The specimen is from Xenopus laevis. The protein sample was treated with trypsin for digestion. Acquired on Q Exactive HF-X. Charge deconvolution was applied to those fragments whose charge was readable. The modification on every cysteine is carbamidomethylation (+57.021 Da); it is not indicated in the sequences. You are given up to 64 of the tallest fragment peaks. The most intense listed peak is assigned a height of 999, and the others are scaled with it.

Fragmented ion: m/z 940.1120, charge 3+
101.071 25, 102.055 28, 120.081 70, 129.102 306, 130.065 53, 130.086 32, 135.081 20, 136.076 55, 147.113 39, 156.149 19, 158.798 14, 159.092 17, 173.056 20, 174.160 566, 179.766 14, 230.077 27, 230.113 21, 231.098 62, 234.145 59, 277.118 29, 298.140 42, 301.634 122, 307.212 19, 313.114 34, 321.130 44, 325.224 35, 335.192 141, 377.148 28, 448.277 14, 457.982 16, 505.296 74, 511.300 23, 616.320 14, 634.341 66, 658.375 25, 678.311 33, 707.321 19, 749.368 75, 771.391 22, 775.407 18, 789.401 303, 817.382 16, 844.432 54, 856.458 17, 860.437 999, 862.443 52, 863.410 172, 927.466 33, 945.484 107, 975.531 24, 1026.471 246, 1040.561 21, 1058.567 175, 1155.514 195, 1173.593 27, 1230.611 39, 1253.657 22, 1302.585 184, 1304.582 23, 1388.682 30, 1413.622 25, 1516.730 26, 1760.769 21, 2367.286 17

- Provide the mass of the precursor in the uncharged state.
  2817.314 Da, which is the difference m/z − 1.00728 multiplied by 3.

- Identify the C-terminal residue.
  That is lysine (K).

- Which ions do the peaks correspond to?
  147.113,y(1)
234.145,y(2)
335.192,y(3)
448.277,y(4)
505.296,y(5)
634.341,y(6)
749.368,y(7)
863.410,y(8)
1026.471,y(9)
1155.514,y(10)
1302.585,y(11)
1760.769,y(16)
325.224,b(3)
511.300,b(4)
658.375,b(5)
844.432,b(7)
945.484,b(8)
1058.567,b(9)
1173.593,b(10)
1230.611,b(11)
1388.682,b(13)
1516.730,b(14)
129.102,y(1)-H2O
130.086,y(1)-NH3
159.092,y(3)-H2O++
1413.622,y(12)-NH3
307.212,b(3)-H2O
927.466,b(8)-H2O
1040.561,b(9)-H2O
173.056,internal-N[+0.9840]G
230.077,internal-ND
230.113,internal-TQ
231.098,internal-ET
277.118,internal-FE
101.071,Imm-Q
102.055,Imm-E
120.081,Imm-F
136.076,Imm-Y

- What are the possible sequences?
  KPVWFGETIN[+0.9840]GGTQFEYNDEGITSK
Match probability: 99%

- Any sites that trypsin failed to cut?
  None.